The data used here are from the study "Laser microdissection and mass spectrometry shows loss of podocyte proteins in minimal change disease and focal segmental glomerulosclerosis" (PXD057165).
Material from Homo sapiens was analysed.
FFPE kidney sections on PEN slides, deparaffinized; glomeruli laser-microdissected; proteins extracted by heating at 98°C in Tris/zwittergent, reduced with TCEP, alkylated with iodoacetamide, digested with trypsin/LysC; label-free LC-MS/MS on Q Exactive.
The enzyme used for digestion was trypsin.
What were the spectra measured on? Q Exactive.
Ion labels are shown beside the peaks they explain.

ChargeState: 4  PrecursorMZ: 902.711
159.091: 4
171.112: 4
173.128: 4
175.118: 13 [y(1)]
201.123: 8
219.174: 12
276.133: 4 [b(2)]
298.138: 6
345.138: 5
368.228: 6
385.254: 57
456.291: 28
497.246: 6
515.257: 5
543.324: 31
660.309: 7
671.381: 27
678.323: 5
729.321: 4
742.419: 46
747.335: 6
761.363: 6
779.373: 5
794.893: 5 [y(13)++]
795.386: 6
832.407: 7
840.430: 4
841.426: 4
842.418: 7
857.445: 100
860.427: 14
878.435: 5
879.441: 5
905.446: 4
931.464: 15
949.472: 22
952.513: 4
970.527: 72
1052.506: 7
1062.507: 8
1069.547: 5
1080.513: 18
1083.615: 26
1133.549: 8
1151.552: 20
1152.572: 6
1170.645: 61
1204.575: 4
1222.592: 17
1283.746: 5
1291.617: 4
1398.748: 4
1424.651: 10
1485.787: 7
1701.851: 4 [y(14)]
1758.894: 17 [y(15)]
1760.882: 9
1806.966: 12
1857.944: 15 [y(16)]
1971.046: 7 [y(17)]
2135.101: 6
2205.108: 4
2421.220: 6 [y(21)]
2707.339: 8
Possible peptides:
#1 FQSAAIGALQEASEAYLVGLFEDTNLC[Carbamidomethyl]AIHAK[Methyl]R [0.25]
#2 FQSAAIGALQEASEAYLVGLFE[Methyl]DTNLC[Carbamidomethyl]AIHAKR [0.05]
The doubt is over which residue is modified.